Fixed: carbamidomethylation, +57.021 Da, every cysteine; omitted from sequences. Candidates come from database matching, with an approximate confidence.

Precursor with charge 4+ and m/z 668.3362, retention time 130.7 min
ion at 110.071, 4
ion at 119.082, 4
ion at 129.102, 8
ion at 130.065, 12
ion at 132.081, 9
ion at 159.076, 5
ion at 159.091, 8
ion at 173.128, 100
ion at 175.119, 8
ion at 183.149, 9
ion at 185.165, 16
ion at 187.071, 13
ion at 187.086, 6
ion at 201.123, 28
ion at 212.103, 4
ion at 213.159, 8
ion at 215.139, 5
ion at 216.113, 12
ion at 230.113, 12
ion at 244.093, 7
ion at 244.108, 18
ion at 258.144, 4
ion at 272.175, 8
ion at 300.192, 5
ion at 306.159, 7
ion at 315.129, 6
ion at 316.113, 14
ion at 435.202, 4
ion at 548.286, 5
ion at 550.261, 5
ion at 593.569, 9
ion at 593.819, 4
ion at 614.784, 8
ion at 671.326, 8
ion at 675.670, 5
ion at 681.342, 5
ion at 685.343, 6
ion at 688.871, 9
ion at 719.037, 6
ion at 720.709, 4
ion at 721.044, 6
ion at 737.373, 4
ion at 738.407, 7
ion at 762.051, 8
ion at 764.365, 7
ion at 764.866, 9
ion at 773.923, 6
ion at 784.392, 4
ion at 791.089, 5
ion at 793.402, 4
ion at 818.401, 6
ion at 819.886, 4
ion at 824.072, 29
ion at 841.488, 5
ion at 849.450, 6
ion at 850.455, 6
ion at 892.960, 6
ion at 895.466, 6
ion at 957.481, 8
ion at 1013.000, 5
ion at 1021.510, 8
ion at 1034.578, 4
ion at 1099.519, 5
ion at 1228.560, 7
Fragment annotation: 110.071 -> H immonium, 173.128 -> a2+, 175.119 -> y1+, 201.123 -> b2+, 258.144 -> b3+, 316.113 -> internal-GEE, 681.342 -> y17+++, 719.037 -> y18+++, 762.051 -> y19+++, 784.392 -> y6+, 824.072 -> y21+++, 849.450 -> y14++, 892.960 -> y15++, 957.481 -> y16++, 1013.000 -> y17-NH3++, 1021.510 -> y17++
Sequences that fit: {"SLGEEIQESLKTLENQSHETLER": "90%"}
Modified residues: none; Formula: C111H184N32O44; Explained intensity: 42%; Source protein: Nestin (NES, P48681); Organism: Homo sapiens; Observed mass: 2669.316 Da; Order taken from the database: S1-L2, L10-S17, H18-E22

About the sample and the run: Sampled organism(s): Homo sapiens. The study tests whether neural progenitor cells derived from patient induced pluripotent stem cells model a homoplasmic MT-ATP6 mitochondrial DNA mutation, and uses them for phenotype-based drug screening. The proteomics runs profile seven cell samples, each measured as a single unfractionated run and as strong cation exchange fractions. Sample details: method: strong cation exchange fractionation; extract: strong cation exchange peptide fraction; fraction: SCX fraction X. Peptides were generated by digestion with trypsin. Fragmentation was done with HCD.